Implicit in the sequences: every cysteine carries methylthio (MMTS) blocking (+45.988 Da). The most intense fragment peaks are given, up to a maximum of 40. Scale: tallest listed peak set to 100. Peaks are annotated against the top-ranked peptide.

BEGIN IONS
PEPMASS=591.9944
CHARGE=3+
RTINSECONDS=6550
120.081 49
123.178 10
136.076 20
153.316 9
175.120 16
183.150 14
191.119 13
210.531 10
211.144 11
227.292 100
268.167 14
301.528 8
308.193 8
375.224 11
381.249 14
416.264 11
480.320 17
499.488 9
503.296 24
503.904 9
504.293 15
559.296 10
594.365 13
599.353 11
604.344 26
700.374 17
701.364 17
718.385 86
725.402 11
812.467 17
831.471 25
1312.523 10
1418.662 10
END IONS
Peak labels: y1+ 175.120, y4+ 416.264, y5+ 503.296, y6+ 604.344, y7+ 718.385, y8+ 831.471, b6+ 599.353, b8+ 812.467, y7-H2O+ 700.374, y7-NH3+ 701.364, a2+ 191.119, int PI-CO 183.150, int PI 211.144, int PIG 268.167, int PIGL 381.249, int PIGLV 480.320, int PIGLVN 594.365, imm(F) 120.081
Peptide call: FAPIGLVNMLNTSGAIR
Confidence: 0.99
Formula: C79H132N22O22S
Precursor mass error: +0.4 ppm
Explained intensity: 61%
Bond coverage: 8 of 16
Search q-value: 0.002
Precursor neutral mass: 1772.961 Da
Residues the ladder does not order: F1-L6, V7-N8, G14-I16

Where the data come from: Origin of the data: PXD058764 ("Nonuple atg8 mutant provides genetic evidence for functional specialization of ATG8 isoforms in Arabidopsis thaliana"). The sample under study is from Arabidopsis thaliana. Sample conditions: strain: Col-0; material: seedlings, 7-day-old; extract: streptavidin pull-down of biotinylated proteins, on-bead trypsin digest. Proteins were proteolysed with trypsin. Precursors were fragmented using HCD; instrument: Orbitrap Exploris 480.